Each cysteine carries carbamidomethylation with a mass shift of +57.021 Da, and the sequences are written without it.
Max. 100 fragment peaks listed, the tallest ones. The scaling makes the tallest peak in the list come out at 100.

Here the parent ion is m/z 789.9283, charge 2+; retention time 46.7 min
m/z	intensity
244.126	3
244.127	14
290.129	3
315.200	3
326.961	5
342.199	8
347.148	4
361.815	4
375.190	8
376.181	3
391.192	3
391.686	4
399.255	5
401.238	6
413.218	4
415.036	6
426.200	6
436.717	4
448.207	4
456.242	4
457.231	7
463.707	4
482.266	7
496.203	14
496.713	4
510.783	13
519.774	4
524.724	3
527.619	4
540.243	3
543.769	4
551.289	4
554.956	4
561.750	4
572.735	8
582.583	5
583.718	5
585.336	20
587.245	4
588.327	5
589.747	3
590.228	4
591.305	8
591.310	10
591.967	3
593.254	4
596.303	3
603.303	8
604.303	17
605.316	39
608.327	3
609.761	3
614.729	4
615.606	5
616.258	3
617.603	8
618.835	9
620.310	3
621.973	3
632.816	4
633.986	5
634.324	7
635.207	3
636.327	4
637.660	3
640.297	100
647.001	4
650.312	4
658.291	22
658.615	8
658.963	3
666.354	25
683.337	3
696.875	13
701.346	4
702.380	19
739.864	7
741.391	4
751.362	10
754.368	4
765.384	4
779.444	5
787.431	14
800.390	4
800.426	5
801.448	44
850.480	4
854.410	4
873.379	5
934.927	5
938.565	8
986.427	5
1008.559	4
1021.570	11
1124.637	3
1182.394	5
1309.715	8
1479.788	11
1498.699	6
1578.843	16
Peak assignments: 244.127 b3 | 413.218 y3 | 618.835 y12++ | 666.354 y6 | 696.875 y14++ | 779.444 y7 | 800.426 b9 | 850.480 y8 | 1008.559 y10 | 1479.788 y15
Sequence: VSGVVESAAIGVPHEK (0.90)
Elemental formula: C69H115N19O23; Monoisotopic mass: 1577.8413 Da; Precursor error: +0.5 ppm; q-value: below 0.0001; Residues the ladder does not order: V5-E6, S7-A8, G11-P13, H14-K16

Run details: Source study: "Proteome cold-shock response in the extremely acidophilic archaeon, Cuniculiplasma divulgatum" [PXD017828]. The sample was obtained from Cuniculiplasma divulgatum. The sample: strain: S5 (JCM 30642T); material: cells; medium: modified DSMZ medium 88. The enzyme used for digestion was trypsin.